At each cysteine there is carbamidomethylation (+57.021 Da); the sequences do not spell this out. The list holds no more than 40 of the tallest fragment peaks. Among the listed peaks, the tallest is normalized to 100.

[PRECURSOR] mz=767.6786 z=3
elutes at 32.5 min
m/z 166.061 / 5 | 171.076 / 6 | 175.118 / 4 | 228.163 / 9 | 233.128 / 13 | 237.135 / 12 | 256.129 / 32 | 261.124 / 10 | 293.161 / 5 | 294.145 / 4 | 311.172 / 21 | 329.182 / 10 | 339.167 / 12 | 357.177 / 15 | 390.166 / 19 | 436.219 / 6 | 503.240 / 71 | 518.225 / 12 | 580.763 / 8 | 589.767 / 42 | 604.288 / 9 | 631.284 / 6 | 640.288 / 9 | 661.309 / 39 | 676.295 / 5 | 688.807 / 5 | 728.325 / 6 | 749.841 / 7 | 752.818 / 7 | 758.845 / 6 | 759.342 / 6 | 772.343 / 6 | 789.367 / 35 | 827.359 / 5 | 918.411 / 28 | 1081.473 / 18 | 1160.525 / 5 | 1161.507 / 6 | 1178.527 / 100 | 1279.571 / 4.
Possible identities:
* VHFQAVDPDGDGHVSWDEYK (uncertain, 60%)
Peak identities:
mz,ion
237.135,b_2
752.818,y_13 2+
772.343,b_15-H2O 2+
827.359,y_6

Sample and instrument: Species: Equus caballus. Recorded for this sample: material: seminal plasma. The digestion used trypsin. The peptide ions were fragmented by HCD; the mass spectrometer was Q Exactive HF.